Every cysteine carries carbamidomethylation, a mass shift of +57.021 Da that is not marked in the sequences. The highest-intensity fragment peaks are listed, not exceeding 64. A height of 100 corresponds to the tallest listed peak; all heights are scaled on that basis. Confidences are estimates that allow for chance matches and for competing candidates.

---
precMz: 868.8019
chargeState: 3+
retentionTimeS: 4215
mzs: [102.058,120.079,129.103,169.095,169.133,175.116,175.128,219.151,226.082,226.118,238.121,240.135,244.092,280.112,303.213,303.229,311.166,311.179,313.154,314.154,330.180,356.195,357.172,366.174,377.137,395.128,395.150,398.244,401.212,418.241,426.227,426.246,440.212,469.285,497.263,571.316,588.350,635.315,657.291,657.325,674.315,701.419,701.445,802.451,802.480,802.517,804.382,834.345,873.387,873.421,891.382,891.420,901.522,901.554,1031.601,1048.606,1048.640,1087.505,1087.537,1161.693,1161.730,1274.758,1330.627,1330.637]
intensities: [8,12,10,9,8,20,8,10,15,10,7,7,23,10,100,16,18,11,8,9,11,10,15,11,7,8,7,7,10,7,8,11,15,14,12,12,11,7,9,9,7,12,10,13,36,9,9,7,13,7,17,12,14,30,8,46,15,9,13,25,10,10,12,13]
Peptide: APASGICFSPVNELLFVTIGLDKR (0.99)
Modified residues: only the fixed ones; Molecular formula: C118H190N30O34S; Calculated monoisotopic mass: 2603.3781 Da; Precursor error: +2.2 ppm; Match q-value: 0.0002; Measured neutral mass: 2603.384 Da; Residues the ladder does not order: A1-P2, S4-I6, P10-V11, N12-E13, G20-L21
Peak identities: 175.116 [y1]; 303.213 [y2]; 418.241 [y3]; 588.350 [y5]; 701.419 [y6]; 802.480 [y7]; 901.554 [y8]; 1048.606 [y9]; 1161.693 [y10]; 1274.758 [y11]; 169.095 [b2]; 240.135 [b3]; 497.263 [b6]; 657.291 [b7]; 804.382 [b8]; 891.420 [b9]; 1087.537 [b11]; 1330.627 [b13]; 401.212 [y3-NH3]; 571.316 [y5-NH3]; 1031.601 [y9-NH3]; 366.174 [b5-H2O]; 873.387 [b9-H2O]; 226.082 [internal NE-H2O]; 244.092 [internal NE]; 440.212 [internal PVNE]; 120.079 [immonium F]

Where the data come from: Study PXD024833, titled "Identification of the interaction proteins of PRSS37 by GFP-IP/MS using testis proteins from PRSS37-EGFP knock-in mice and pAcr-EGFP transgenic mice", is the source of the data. Derived from Mus musculus. Conditions of this sample: material: testis; genotype: PRSS37-EGFP knock-in heterozygous; extract: anti-GFP immunoprecipitation. The sample was digested using trypsin. Acquisition was done on TripleTOF 5600.